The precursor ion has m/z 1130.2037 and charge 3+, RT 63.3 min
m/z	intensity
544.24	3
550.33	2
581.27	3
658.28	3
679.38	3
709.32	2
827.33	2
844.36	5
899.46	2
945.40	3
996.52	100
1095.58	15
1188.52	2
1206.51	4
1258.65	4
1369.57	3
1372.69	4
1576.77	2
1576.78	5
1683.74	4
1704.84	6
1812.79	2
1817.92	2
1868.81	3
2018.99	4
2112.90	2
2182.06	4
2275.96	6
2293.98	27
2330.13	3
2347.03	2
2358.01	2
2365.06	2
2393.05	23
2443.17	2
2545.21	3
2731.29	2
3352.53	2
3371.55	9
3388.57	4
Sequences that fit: {"ETQNANWTNFYSNIQGFNYVPGYEYVLR via the M+1 peak": "high"}
Source protein: DUF4377 domain-containing protein (D1632_09285, A0A3M7LDV6)
Location: 64-91
Order not fixed by the main ion series: E1-A5, N9-F10, S12-N13, G22-Y23, Y25-R28
Identified fragments:
544.24	3	b5
550.33	2	y4
581.27	3	n/a
658.28	3	b6
679.38	3	y5
709.32	2	int(PGYEYV)
827.33	2	b7-NH3
844.36	5	b7
899.46	2	y7
945.40	3	b8
996.52	100	y8
1095.58	15	y9
1188.52	2	n/a
1206.51	4	b10
1258.65	4	y10
1369.57	3	b11
1372.69	4	y11
1576.77	2	n/a
1576.78	5	y13
1683.74	4	b14
1704.84	6	y14
1812.79	2	n/a
1817.92	2	y15
1868.81	3	b16
2018.99	4	y17
2112.90	2	b18-NH3
2182.06	4	y18
2275.96	6	b19-NH3
2293.98	27	n/a
2330.13	3	n/a
2347.03	2	n/a
2358.01	2	n/a
2365.06	2	n/a
2393.05	23	n/a
2443.17	2	y20
2545.21	3	n/a
2731.29	2	n/a
3352.53	2	n/a
3371.55	9	n/a
3388.57	4	n/a

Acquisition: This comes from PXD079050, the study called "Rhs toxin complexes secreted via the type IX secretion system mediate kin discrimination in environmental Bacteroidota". The analysed material came from Chryseobacterium nematophagum. The sample: material: culture supernatant (secreted proteins); genotype: wild type; time: overnight culture; extract: TCA precipitation. The digest was prepared with trypsin. The instrument was timsTOF HT.